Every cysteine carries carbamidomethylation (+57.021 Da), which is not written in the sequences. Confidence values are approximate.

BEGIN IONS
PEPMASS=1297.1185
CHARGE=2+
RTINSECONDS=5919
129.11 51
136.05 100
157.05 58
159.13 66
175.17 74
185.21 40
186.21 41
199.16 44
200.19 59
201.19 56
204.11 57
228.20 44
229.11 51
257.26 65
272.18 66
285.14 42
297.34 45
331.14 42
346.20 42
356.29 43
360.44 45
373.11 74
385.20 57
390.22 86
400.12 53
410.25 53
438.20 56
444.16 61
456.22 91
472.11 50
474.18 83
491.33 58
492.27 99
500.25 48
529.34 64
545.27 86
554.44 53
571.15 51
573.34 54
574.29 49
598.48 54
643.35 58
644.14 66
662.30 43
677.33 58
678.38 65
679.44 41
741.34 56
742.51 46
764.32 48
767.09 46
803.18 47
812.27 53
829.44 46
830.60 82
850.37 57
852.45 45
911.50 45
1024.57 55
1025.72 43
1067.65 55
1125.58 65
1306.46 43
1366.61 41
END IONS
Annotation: 129.11 = y1-H2O; 204.11 = y2; 272.18 = b3; 285.14 = y3-H2O; 390.22 = y4; 474.18 = b5; 491.33 = y5; 573.34 = b6; 644.14 = b7; 677.33 = y7; 764.32 = y8; 829.44 = b9; 1024.57 = y10; 1025.72 = y10 M+1
Call: AEASDVANAVLDGADAVM[Oxidation]LSGETSVGK
ID confidence: 0.90
Modified residues: oxidation on M18
Monoisotopic mass: 2592.2225 Da
Explained intensity: 22%
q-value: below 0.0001
Protein match: Pyruvate kinase (pyk, I7GAS3)
Residues: 291-317
Neutral mass: 2592.222 Da

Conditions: Organism of origin: Mycolicibacterium smegmatis. Experimental condition: material: whole cells; medium: Middlebrook 7H9; time: mid-exponential phase (OD600 0.8); genotype: wild type. Peptides were generated by digestion with trypsin. Acquisition was done on Orbitrap Fusion. MS2 resolution: low (0.5 m/z tolerance).